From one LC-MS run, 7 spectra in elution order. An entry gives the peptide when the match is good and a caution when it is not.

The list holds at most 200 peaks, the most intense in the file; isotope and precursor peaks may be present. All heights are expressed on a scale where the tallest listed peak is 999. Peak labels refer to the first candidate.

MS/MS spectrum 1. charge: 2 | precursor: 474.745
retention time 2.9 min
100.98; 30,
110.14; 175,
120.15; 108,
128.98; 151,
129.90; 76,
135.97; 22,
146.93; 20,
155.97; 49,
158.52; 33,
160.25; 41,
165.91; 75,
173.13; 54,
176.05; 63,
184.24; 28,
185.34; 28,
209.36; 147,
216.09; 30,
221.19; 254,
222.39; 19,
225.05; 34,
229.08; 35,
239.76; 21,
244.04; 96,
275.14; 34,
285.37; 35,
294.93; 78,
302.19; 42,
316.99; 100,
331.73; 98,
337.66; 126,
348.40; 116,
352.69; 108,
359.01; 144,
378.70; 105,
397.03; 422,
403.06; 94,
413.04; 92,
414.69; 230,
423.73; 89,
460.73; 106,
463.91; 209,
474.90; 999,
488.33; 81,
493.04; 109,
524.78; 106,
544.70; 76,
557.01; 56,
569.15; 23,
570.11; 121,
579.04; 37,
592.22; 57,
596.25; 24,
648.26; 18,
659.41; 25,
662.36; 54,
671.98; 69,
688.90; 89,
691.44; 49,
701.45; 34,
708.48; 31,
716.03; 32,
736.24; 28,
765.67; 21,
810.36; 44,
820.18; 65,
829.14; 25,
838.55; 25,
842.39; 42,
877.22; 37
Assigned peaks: nothing assigned
Peptide call: unidentified
Measured neutral mass: 947.475 Da

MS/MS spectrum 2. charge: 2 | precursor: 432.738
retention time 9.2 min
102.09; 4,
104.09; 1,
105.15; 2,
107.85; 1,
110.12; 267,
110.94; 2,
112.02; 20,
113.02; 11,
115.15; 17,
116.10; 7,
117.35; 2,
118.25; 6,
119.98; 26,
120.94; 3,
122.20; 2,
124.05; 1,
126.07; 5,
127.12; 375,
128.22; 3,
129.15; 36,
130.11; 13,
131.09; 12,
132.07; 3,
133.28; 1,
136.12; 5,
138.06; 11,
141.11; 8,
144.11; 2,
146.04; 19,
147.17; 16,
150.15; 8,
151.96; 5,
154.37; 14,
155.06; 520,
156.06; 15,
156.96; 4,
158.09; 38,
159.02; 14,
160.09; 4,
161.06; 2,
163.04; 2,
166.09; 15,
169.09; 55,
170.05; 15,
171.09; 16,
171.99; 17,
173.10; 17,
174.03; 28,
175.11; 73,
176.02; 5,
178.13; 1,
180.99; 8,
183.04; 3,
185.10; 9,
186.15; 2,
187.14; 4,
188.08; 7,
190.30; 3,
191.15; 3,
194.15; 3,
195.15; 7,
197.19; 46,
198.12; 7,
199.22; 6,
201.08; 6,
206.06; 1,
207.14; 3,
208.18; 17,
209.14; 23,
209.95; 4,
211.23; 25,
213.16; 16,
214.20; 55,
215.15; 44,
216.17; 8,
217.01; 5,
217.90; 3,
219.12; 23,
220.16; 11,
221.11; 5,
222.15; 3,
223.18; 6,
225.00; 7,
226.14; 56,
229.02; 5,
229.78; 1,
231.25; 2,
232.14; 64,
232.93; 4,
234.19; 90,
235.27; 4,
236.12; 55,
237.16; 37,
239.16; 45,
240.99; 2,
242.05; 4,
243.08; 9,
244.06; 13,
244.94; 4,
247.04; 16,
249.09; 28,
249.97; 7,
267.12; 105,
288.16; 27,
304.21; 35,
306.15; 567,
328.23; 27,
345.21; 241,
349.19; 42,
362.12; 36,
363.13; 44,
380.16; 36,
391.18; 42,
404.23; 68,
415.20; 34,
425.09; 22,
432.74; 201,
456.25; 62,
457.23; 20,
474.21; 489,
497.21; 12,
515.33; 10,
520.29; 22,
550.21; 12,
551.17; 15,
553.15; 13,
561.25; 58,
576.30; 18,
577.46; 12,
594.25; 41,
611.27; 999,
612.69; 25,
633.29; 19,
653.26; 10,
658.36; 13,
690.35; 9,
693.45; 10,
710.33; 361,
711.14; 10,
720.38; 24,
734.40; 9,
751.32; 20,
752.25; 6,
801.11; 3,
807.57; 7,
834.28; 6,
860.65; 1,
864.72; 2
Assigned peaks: nothing assigned
Peptide call: no peptide assigned
Measured neutral mass: 863.461 Da

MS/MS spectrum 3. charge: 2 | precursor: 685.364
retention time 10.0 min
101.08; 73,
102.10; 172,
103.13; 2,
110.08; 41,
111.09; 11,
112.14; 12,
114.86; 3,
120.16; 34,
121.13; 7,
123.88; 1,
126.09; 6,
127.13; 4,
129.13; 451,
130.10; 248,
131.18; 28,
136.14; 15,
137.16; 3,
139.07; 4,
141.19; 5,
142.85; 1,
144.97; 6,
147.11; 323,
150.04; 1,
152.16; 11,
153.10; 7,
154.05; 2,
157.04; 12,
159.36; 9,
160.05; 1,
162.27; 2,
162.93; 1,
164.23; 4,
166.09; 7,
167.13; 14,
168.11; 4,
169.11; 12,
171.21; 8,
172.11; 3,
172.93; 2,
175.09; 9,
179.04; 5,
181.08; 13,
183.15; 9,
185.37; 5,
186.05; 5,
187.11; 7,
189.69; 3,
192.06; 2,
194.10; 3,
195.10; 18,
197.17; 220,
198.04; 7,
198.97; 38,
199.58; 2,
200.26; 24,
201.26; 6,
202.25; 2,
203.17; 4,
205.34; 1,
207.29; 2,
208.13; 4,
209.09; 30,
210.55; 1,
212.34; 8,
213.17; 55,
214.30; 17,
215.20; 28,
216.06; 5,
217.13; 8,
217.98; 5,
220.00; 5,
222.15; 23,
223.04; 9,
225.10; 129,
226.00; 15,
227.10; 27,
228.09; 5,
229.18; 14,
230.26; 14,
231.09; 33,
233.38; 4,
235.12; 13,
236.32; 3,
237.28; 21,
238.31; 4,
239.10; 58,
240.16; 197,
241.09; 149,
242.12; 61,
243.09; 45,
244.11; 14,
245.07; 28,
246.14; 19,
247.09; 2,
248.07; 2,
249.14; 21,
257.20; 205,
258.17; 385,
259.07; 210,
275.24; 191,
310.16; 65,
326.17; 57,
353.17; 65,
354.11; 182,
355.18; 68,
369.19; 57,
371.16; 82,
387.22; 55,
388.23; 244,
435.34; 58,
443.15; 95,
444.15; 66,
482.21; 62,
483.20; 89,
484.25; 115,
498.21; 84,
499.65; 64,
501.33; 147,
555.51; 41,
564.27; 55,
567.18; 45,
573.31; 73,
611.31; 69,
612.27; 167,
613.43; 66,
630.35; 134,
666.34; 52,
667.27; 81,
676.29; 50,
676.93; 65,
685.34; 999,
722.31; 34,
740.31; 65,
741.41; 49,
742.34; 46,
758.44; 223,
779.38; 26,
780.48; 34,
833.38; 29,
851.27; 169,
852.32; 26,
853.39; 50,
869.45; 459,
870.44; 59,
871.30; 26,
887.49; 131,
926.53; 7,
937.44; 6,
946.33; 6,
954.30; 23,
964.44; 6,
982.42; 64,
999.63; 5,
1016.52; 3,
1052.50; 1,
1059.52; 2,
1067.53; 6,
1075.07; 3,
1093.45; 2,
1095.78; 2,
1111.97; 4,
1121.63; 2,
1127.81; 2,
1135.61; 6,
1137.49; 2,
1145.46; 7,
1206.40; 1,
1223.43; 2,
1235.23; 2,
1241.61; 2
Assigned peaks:
112.14,b1
129.13,y1-H2O
147.11,y1
197.17,a2
225.10,b2
257.20,y2-H2O
258.17,y2-NH3
275.24,y2
326.17,a3
354.11,b3
388.23,y3
483.20,b4
484.25,y4-NH3
501.33,y4
573.31,y9 2+
612.27,b5
630.35,y5
676.29,precursor-H2O 2+
722.31,b6-H2O
740.31,b6
758.44,y6
869.45,b7
887.49,y7
982.42,b8
Peptide call: (pyro)-QLEEEKEILQK
Match confidence: 0.99
Theoretical neutral mass: 1368.7137 Da
Bond coverage: 10 of 10
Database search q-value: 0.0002
Measured neutral mass: 1368.713 Da

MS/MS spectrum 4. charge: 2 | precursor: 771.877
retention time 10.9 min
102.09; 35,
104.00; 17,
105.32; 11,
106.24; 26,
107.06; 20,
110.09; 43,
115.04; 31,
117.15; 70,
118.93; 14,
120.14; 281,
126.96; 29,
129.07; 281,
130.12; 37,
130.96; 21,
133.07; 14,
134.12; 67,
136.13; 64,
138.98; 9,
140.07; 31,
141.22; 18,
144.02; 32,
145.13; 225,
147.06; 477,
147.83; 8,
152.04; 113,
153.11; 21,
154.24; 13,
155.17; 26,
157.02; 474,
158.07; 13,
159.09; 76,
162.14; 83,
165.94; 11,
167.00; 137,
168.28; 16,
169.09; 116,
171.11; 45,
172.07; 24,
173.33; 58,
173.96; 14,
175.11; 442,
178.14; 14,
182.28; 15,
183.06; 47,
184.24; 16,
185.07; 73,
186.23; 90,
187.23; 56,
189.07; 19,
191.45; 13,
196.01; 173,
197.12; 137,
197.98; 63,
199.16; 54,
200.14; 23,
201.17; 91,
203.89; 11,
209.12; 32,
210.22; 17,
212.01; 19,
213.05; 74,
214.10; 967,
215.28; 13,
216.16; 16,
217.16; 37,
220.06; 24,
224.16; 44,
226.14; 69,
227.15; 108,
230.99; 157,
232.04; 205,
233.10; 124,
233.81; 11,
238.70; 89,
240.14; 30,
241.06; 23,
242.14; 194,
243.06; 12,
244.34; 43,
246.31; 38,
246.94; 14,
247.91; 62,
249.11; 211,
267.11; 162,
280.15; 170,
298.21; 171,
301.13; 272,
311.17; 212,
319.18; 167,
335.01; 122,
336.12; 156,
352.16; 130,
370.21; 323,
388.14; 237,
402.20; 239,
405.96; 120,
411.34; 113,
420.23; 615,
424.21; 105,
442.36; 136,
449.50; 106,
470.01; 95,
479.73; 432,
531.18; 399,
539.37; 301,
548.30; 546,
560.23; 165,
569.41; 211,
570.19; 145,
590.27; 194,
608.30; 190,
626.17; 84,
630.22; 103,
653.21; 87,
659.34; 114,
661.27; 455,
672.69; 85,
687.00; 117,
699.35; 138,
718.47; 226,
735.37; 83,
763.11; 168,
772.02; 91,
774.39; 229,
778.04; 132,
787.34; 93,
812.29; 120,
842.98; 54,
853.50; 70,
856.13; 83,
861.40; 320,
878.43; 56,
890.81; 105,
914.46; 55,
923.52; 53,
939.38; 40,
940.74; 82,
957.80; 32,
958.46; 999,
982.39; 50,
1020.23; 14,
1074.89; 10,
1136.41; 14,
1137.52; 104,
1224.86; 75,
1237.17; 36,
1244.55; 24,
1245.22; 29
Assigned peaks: nothing assigned
Peptide call: not identified
Measured neutral mass: 1541.739 Da

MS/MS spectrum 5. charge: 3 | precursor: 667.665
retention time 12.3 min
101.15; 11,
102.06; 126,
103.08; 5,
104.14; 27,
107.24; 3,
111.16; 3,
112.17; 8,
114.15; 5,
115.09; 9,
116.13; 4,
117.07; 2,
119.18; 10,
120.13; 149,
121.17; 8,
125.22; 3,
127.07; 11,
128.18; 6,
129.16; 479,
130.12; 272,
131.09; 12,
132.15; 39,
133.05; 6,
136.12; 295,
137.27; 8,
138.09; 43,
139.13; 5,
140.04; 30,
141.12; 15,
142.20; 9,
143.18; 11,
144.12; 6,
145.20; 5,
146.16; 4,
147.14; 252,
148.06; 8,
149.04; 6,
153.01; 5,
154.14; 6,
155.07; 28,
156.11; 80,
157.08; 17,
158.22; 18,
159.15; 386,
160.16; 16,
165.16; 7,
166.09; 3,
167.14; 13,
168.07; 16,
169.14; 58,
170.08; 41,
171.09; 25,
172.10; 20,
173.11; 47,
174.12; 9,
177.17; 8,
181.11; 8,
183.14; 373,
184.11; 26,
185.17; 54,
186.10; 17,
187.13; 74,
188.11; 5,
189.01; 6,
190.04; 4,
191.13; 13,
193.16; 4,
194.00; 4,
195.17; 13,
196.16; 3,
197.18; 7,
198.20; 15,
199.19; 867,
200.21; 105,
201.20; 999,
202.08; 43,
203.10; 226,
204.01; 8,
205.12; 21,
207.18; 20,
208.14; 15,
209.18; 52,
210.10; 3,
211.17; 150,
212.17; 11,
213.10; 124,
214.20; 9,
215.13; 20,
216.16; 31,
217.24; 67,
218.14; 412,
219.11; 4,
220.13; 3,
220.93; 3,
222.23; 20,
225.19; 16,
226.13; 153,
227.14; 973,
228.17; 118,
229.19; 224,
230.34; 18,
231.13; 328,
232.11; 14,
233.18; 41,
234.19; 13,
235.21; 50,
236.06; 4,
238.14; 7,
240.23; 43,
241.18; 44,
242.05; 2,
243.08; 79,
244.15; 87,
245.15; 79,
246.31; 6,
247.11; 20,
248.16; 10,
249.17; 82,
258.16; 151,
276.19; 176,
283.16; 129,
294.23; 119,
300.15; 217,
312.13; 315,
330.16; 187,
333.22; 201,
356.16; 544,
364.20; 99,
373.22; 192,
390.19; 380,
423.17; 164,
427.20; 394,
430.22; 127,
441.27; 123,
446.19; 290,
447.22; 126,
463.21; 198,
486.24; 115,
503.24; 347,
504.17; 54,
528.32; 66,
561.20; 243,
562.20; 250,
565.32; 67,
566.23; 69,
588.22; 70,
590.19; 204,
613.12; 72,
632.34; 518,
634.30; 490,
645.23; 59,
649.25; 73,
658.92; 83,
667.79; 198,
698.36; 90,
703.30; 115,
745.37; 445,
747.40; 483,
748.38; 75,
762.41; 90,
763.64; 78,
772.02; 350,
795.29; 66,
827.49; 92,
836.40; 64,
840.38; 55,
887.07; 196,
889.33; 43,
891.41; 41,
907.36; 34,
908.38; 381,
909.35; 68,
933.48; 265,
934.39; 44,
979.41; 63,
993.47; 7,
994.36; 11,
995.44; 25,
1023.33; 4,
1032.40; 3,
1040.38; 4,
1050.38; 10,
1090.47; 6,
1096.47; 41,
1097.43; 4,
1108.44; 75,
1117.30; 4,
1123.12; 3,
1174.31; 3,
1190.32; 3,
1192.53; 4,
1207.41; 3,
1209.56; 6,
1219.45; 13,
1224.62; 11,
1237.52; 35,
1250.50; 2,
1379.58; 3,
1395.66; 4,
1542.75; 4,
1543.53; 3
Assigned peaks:
102.06,a1
104.14,immonium M
120.13,immonium F
129.16,y1-H2O
136.12,immonium Y
147.14,y1
159.15,immonium W
201.20,a2
211.17,b2-H2O
229.19,b2
258.16,y2-H2O
276.19,y2
312.13,b3-H2O
330.16,b3
373.22,y3-NH3
390.19,y3
486.24,y4-NH3
503.24,y4
504.17,y4 isotope
588.22,b5-H2O
634.30,y5
645.23,b6-H2O
698.36,y11 2+
747.40,y6
748.38,y6 isotope
772.02,y12 2+
827.49,y13-H2O 2+
836.40,y13 2+
887.07,y14 2+
933.48,y7
934.39,y7 isotope
1096.47,y8
1097.43,y8 isotope
1237.52,b10-NH3
Peptide call: EVTEFGNKYWLMLNEK
Match confidence: 0.99
Theoretical neutral mass: 1999.9713 Da
Bond coverage: 12 of 15
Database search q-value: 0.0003
Measured neutral mass: 1999.973 Da

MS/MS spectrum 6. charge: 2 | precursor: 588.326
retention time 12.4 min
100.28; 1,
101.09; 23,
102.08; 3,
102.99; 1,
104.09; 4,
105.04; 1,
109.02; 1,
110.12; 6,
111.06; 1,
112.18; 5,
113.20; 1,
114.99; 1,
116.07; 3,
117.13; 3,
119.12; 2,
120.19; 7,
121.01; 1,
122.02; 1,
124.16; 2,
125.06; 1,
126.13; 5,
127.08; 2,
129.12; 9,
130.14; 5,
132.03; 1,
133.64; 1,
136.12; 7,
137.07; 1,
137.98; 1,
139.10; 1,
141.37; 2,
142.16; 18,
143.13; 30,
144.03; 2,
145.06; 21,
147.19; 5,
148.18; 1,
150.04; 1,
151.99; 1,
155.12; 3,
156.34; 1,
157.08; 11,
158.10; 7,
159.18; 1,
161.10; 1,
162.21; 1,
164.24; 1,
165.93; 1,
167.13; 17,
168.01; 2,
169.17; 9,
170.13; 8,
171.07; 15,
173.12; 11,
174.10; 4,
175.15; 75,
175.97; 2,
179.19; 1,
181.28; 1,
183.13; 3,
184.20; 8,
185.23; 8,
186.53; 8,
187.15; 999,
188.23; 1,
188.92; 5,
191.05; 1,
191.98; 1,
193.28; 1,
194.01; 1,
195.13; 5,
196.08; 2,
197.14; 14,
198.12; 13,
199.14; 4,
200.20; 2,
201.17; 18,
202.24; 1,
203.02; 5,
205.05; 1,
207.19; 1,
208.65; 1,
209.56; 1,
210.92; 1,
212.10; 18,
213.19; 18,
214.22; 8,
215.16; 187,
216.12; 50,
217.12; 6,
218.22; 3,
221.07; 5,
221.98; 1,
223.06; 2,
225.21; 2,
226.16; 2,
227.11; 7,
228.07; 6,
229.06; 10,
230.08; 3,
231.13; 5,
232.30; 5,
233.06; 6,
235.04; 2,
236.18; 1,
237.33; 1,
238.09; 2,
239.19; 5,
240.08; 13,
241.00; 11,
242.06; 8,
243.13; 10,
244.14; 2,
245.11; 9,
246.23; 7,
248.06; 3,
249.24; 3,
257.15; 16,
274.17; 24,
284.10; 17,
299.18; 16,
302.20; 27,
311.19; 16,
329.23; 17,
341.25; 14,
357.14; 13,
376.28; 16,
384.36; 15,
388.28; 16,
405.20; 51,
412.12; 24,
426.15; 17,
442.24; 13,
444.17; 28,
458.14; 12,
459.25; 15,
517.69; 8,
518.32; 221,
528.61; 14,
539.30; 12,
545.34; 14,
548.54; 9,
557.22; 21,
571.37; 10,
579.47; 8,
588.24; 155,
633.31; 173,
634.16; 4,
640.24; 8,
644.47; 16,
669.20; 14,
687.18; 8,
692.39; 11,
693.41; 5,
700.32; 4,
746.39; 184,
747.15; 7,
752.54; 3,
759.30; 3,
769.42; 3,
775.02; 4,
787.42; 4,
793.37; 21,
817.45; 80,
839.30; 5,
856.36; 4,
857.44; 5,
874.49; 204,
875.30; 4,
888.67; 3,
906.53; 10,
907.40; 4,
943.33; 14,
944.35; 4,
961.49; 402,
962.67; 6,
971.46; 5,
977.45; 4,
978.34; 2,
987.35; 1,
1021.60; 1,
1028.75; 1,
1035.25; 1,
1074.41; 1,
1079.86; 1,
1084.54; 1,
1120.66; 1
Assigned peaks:
175.15,y1
187.15,a2
215.16,b2
302.20,b3
405.20,y3
412.12,b5-H2O
518.32,y4
633.31,y5
634.16,y5 isotope
746.39,y6
817.45,y7
874.49,y8
875.30,y8 isotope
961.49,y9
962.67,y9 isotope
Peptide call: TLSGALDIMVR
Match confidence: 0.99
Theoretical neutral mass: 1174.6380 Da
Bond coverage: 8 of 10
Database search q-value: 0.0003
Measured neutral mass: 1174.637 Da

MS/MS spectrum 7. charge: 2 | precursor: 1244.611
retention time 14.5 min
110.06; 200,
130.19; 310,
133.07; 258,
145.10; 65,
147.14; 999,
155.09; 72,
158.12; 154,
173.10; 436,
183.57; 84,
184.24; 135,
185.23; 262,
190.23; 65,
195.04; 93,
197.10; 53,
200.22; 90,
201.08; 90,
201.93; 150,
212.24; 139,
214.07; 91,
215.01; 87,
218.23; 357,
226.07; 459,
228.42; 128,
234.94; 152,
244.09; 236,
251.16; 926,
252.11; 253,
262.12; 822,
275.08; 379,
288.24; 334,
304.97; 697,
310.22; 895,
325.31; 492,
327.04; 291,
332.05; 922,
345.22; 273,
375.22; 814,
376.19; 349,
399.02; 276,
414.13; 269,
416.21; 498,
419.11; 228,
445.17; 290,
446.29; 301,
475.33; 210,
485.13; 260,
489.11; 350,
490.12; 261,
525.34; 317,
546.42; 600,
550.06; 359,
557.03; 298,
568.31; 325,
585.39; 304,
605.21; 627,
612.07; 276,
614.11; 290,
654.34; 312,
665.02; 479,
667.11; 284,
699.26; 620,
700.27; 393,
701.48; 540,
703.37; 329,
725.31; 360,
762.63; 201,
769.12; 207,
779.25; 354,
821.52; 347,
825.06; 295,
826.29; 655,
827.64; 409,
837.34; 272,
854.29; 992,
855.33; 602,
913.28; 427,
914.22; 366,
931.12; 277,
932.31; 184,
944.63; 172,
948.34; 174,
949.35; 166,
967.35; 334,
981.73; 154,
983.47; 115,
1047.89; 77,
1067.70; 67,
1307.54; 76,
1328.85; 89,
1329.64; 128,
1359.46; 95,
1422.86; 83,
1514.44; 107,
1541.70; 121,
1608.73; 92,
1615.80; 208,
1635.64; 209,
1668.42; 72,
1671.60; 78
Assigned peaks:
110.06,immonium H
145.10,a2
147.14,y1
155.09,b2-H2O
173.10,b2
244.09,y2-H2O
262.12,y2
288.24,b3
375.22,y3
399.02,b4-NH3
416.21,b4
546.42,y5
654.34,y11 2+
665.02,b12 2+
699.26,b7-H2O
837.34,b8-NH3
854.29,b8
855.33,b8 isotope
948.34,y8
967.35,b9
1307.54,y11
Peptide call: TADQTSLHLVDFLVQNC(cam)GNLDK
Match confidence: 0.99
Theoretical neutral mass: 2487.2064 Da
Bond coverage: 12 of 21
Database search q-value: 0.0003
Measured neutral mass: 2487.207 Da

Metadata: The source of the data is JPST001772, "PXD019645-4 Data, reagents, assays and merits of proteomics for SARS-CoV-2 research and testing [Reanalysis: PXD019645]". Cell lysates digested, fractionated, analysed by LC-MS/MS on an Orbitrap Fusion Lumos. Peptides were generated by digestion with trypsin. Mass spectrometer used: Orbitrap Fusion Lumos. The fragment scans are low resolution (about ±0.5 m/z).